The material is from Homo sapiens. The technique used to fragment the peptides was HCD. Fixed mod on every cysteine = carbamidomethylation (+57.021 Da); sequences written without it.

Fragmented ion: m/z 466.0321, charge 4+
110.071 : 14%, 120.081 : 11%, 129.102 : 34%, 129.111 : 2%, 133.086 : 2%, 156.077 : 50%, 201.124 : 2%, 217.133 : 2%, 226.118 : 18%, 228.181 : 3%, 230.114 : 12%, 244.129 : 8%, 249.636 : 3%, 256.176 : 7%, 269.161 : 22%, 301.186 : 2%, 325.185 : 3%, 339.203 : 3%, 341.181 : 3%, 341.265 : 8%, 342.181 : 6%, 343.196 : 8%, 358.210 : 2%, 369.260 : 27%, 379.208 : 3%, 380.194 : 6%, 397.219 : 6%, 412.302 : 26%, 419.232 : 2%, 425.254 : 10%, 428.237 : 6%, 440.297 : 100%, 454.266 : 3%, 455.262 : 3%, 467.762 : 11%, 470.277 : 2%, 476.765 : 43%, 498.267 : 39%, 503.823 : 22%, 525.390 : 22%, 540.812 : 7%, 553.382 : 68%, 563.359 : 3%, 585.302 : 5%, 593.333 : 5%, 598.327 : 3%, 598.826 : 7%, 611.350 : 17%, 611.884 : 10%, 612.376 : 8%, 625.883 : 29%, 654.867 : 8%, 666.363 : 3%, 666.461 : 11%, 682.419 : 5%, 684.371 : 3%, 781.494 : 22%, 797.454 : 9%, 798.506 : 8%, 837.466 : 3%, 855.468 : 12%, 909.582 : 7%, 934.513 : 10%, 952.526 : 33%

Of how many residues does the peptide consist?
Its length is 16 residues.

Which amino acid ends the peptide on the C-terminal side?
Histidine [H].

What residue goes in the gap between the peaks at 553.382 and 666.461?
The gap amounts to 113.079; the matching residue is leucine or isoleucine (L/I) at residue mass 113.084.

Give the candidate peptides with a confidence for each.
1. RVLALLDKPPFLTQLH (confidence 99%)

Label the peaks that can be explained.
- y(1), 156.077
- y(2), 269.161
- y(3), 397.219
- y(4), 498.267
- y(4)^2, 249.636
- y(5), 611.350
- y(7), 855.468
- y(7)^2, 428.237
- y(8), 952.526
- y(8)^2, 476.765
- y(9)^2, 540.812
- y(10)^2, 598.327
- y(11)^2, 654.867
- b(2), 256.176
- b(3), 369.260
- b(4), 440.297
- b(5), 553.382
- b(6), 666.461
- b(7), 781.494
- b(8), 909.582
- b(9)^2, 503.823
- b(11)^2, 625.883
- b(12)^2, 682.419
- y(3)-H2O, 379.208
- y(3)-NH3, 380.194
- y(5)-H2O, 593.333
- y(7)-H2O, 837.466
- y(7)-H2O^2, 419.232
- y(8)-H2O, 934.513
- y(8)-H2O^2, 467.762
- b(2)-NH3^2, 120.081
- a(1), 129.111
- a(2), 228.181
- a(3), 341.265
- a(4), 412.302
- a(5), 525.390
- int TQ, 230.114
- int DK, 244.129
- int LTQ-H2O, 325.185
- int DKP, 341.181
- int PPF, 342.181
- int LTQ, 343.196
- int PFL, 358.210
- int LDKP, 454.266
- int PPFL, 455.262
- int KPPF, 470.277
- int PPFLTQ, 684.371
- imm(H), 110.071

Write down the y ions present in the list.
y1, y2, y3, y4, y5, y7, y8, y9, y10 and y11.

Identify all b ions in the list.
b2, b3, b4, b5, b6, b7, b8, b9, b11 and b12.